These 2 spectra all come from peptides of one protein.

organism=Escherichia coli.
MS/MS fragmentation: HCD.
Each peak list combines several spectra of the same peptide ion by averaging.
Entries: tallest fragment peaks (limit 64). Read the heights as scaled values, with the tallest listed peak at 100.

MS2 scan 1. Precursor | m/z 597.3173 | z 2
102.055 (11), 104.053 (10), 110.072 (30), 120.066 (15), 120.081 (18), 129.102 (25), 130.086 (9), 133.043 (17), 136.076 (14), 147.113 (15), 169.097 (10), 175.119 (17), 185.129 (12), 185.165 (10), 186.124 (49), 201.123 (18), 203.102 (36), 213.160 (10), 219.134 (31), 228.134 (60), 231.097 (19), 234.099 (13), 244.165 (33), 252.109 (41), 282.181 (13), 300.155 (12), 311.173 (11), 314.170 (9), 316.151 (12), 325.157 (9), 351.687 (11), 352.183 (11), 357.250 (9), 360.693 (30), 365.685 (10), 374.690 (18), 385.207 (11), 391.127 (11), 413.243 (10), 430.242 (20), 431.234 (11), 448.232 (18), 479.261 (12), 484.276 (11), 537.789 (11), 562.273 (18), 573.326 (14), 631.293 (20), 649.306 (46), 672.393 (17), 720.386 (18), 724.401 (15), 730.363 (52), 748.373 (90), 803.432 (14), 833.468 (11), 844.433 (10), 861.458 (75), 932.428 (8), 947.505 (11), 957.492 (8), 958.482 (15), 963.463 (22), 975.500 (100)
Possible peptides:
* GGHPVNSVLNVT | 99%
Fragment assignments:
ion	m/z
y1-H2O	102.055
imm H	110.072
y1	120.066
internal VL-CO	185.165
y2-H2O	201.123
internal VL	213.160
y2	219.134
internal LN	228.134
b3-H2O	234.099
b3	252.109
internal PVN	311.173
y3-NH3	316.151
b7++	325.157
b8-H2O++	365.685
b8++	374.690
b9++	431.234
b5	448.232
b11++	537.789
b6	562.273
b7-H2O	631.293
b7	649.306
a8	720.386
b8-H2O	730.363
b8	748.373
a9	833.468
b9-NH3	844.433
b9	861.458
a10	947.505
b10-H2O	957.492
b10-NH3	958.482
b10	975.500

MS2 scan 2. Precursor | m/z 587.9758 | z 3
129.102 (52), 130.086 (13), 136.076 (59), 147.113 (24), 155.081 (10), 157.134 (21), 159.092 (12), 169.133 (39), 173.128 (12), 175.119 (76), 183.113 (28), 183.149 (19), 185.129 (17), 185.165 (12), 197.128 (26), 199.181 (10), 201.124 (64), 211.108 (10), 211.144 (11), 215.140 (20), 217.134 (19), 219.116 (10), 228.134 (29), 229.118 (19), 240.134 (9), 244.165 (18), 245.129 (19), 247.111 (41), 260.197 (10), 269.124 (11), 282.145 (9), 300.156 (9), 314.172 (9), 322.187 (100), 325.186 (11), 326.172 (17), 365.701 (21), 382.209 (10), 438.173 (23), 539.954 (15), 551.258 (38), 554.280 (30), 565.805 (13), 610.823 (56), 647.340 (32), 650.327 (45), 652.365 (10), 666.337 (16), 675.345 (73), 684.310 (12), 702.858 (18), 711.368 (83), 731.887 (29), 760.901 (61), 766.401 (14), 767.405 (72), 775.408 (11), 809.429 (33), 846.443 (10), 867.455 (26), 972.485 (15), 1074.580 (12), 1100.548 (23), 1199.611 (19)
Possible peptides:
* EVALELYVDRGNLDR | 99%
Fragment assignments:
ion	m/z
imm Y	136.076
y1	175.119
a2	201.124
b2-H2O	211.108
b2	229.118
b3-H2O	282.145
b3	300.156
internal ALE	314.172
y6++	365.701
y9++	554.280
y10++	610.823
y11-H2O++	666.337
y11++	675.345
y12++	731.887
y13++	767.405

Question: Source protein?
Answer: Aminopeptidase N (pepN, P04825).

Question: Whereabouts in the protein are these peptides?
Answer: EVALELYVDRGNLDR (208-222), GGHPVNSVLNVT (502-513).

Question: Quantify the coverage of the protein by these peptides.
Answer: Of the 870 residues in the protein, the peptides cover 27, or 3%.